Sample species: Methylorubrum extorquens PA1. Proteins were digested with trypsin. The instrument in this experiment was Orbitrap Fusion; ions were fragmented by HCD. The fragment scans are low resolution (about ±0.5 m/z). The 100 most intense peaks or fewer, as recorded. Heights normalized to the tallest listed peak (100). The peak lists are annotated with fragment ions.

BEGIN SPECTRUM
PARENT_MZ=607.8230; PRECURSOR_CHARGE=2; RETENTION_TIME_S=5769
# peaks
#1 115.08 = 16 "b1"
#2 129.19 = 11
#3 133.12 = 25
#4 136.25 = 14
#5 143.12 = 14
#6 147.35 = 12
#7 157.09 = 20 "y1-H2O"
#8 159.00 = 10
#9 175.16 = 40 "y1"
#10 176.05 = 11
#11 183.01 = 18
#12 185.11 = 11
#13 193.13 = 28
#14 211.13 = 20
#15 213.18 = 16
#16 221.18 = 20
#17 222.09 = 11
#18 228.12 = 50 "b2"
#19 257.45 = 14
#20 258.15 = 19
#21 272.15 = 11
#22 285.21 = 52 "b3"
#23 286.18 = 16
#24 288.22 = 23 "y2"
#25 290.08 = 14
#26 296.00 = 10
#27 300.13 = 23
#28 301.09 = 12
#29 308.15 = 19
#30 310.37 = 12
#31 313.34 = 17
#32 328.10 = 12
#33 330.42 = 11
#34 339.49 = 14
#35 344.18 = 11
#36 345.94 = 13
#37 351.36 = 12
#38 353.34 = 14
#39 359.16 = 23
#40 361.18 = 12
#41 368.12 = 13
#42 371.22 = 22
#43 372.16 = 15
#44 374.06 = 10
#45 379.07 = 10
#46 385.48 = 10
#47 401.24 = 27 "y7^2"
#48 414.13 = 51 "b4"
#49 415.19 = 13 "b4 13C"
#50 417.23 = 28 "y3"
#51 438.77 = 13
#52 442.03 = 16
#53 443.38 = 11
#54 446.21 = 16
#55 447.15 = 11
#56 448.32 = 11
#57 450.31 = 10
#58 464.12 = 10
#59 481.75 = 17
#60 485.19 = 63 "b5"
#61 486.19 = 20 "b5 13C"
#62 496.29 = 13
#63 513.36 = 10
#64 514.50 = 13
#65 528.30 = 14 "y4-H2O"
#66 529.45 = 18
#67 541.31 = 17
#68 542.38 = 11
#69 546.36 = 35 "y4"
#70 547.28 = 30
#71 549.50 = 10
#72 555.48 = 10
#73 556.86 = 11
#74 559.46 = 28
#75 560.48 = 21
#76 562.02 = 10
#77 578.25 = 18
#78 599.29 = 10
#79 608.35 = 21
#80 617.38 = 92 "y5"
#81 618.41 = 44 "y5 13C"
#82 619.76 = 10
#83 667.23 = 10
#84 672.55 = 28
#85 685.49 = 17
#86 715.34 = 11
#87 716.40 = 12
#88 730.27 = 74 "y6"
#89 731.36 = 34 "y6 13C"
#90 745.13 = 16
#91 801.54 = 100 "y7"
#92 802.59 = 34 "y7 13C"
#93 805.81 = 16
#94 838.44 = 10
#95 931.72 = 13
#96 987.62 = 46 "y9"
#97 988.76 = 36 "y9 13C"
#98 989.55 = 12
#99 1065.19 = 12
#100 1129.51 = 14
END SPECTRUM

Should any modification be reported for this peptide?
Yes, list carbamylation on the N-terminus.

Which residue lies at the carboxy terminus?
It is arginine (R).

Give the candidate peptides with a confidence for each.
  (+43.01)-ALGEALAEELR (prob. 90%)

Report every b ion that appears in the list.
b1, b2, b3, b4 and b5.

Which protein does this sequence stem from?
Arginine--tRNA ligase (argS, A9W7L3), residues 64 to 74.

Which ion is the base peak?
m/z 801.54 = y7; the last 7 residues (ALAEELR), charge 1+.